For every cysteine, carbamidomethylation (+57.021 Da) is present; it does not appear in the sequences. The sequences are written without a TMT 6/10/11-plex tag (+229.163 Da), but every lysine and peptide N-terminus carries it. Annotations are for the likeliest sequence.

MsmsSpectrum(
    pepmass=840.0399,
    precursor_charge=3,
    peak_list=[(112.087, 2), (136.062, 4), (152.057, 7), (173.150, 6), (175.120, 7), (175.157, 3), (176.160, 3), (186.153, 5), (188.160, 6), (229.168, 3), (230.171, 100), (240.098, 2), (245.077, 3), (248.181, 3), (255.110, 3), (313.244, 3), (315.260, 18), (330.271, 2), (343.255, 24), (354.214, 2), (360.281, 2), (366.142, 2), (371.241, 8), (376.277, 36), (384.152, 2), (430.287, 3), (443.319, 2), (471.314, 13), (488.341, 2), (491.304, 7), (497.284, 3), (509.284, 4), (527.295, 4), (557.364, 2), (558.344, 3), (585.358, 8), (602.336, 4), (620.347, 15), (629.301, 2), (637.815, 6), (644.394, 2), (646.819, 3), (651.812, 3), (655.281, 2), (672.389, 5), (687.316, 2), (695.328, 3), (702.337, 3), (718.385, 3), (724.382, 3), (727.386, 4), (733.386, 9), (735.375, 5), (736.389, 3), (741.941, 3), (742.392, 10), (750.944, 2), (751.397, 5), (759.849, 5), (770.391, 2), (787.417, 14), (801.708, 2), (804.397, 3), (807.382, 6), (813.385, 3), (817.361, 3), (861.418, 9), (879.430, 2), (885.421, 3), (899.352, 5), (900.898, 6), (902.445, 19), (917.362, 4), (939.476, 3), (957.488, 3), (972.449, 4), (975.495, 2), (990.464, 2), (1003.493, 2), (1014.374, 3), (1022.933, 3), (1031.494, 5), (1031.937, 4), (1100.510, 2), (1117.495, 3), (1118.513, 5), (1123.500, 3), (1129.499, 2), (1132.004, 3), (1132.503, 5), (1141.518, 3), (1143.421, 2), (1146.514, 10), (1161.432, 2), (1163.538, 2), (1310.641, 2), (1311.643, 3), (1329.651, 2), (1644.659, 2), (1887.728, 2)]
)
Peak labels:
tag ion 230.171
y(1) 376.277
b(1) 343.255
b(6) 902.445
a(1) 315.260
y(3) 620.347
b(5) 787.417
b(2) 471.314
b(8) 1146.514
y(6)-H3PO4 861.418
b(3) 585.358
y(2) 491.304
y(9)-H3PO4²⁺ 637.815
prec-H3PO4³⁺ 807.382
b(14)-H3PO4²⁺ 900.898
y(11)-H3PO4²⁺ 759.849
b(7) 1031.494
y(8)-H3PO4 1118.513
b(4) 672.389
y(4) 735.375
y(3)-H2O 602.336
b(16)-H3PO4²⁺ 1022.933
y(12)-H3PO4²⁺ 817.361
y(10)-H3PO4²⁺ 695.328
y(5)-H3PO4 804.397
int(DE) 245.077
y(4) isotope 736.389
b(9)²⁺ 651.812
b(6)-NH3 885.421
a(2) 443.319
a(4) 644.394
a(3) 557.364
imm. R-NH3 112.087
a(7) 1003.493
b(5)-NH3 770.391
Best hit: LQNSDDEDREQGS(+79.97)DEDK
Probability: 99%
Modifications: phosphorylation on S13; Elemental formula: C91[13C]8H159N26[15N]2O46P; Matched intensity: 63%; Cleavages seen: 13 of 16; Source protein: RNA polymerase-associated protein LEO1 (Leo1, Q5XJE5); Precursor neutral mass: 2517.098 Da; Order not fixed by the main ion series: E10-S13

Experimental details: The sample originates from Mus musculus. Islet proteins digested, TMT labeled, sequential TiO2 enrichment of phosphopeptides and formerly sialylated N-linked glycopeptides; LC-MS/MS on Orbitrap Fusion Lumos and Q Exactive HF. Conditions of this sample: strain: C57BL/6J; material: pancreatic islets.